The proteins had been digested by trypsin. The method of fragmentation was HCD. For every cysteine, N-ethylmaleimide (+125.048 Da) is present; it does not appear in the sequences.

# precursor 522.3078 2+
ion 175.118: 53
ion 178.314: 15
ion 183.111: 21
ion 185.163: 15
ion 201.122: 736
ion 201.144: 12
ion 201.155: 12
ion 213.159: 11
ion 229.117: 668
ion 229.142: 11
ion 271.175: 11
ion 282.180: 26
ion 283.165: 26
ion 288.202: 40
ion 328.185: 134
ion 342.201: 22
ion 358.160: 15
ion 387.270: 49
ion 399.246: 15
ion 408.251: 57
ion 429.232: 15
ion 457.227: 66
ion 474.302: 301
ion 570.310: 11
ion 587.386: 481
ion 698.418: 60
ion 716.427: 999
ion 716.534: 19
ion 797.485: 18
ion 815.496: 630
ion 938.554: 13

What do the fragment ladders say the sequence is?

From precursor m/z 522.3078 and charge 2+, the neutral mass comes to 1042.601 Da.

Start at 19.018 (water plus a proton) and follow the y series from the C-terminus:
y1 175.118: +156.100 = R
y2 288.202: +113.084 = L/I
y3 387.270: +99.068 = V
y4 474.302: +87.032 = S
y5 587.386: +113.084 = L/I
y6 716.427: +129.041 = E
y7 815.496: +99.069 = V
How far from the last y ion to MH+? 228.11 = a gap (could be D + L/I, or E + V, or M + P, in either order)

The b series is read from the N-terminus and starts from a proton (1.007):
b2 229.117: +228.110 = a gap (could be D + L/I, or E + V, or M + P, in either order)
b3 328.185: +99.068 = V
b4 457.227: +129.042 = E
b5 570.310: +113.083 = L/I

Partial sequence: <gap 228.110>VELSVLR. Mass does not tell L from I, so L stands for either.

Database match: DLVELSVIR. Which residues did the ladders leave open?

The gap of 228.110 is DL, calculated 228.111.
Calculated mass 1042.602 Da; observed 1042.601 Da.

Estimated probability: 0.99
Peak identities: y6 (716.427), a2 (201.122), b2 (229.117), y7 (815.496), y5 (587.386), y4 (474.302), b3 (328.185), b4 (457.227), y6-H2O (698.418), y7++ (408.251), y1 (175.118), y3 (387.270), y2 (288.202), internal LVE (342.201), y7-H2O (797.485), y7-H2O++ (399.246), a4 (429.232), internal LV-CO (185.163), internal LV (213.159), b5 (570.310), y2-NH3 (271.175), y4-NH3++ (229.142)